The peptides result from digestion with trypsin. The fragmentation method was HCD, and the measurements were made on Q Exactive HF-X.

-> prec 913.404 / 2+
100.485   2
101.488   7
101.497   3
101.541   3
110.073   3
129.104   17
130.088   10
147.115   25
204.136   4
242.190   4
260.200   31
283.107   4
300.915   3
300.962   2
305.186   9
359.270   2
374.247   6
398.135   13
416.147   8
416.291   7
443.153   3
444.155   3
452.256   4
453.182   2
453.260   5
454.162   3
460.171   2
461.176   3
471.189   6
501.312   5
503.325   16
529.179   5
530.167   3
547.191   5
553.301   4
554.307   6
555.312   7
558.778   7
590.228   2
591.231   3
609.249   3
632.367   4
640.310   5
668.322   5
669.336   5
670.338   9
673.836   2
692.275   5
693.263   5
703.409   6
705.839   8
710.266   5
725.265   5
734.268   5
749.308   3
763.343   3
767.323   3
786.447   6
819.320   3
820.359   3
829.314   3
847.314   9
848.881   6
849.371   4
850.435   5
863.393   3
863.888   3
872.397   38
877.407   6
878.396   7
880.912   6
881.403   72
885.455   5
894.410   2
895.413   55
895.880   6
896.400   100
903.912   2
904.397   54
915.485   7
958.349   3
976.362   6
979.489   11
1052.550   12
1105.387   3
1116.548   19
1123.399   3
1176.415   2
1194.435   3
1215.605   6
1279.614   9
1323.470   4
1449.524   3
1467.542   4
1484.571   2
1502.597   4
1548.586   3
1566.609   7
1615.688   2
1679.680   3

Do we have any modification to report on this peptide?
Yes. Reportable: oxidation on M9.

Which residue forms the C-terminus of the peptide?
K (lysine).

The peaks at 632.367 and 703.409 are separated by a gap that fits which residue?
That is a gap of 71.042, so it matches alanine (A) (residue mass 71.037).

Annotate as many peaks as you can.
147.115: y1; 260.200: y2; 359.270: y3; 416.291: y4; 503.325: y5; 632.367: y6; 703.409: y7; 850.435: y8; 979.489: y9; 1116.548: y10; 558.778: y10²⁺; 1279.614: y11; 640.310: y11²⁺; 705.839: y12²⁺; 763.343: y13²⁺; 820.359: y14²⁺; 848.881: y15²⁺; 416.147: b4; 547.191: b5; 847.314: b7; 976.362: b8; 1123.399: b9; 1194.435: b10; 1323.470: b11; 1467.542: b13; 734.268: b13²⁺; 1566.609: b14; 1679.680: b15; 129.104: y1-H2O; 130.088: y1-NH3; 242.190: y2-H2O; 786.447: y8-CH4SO; 915.485: y9-CH4SO; 1052.550: y10-CH4SO; 673.836: y12-CH4SO²⁺; 283.107: b3-H2O; 398.135: b4-H2O; 529.179: b5-H2O; 530.167: b5-NH3; 829.314: b7-H2O; 958.349: b8-H2O; 1105.387: b9-H2O; 1176.415: b10-H2O; 1449.524: b13-H2O; 725.265: b13-H2O²⁺; 1502.597: b14-CH4SO; 1548.586: b14-H2O; 1615.688: b15-CH4SO; 819.320: a7; 881.403: parent-CH4SO²⁺; 904.397: parent-H2O²⁺; 110.073: H immonium

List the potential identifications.
  EGNDMYHEM(ox)AESGVLK, confident

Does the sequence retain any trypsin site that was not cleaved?
No site was missed.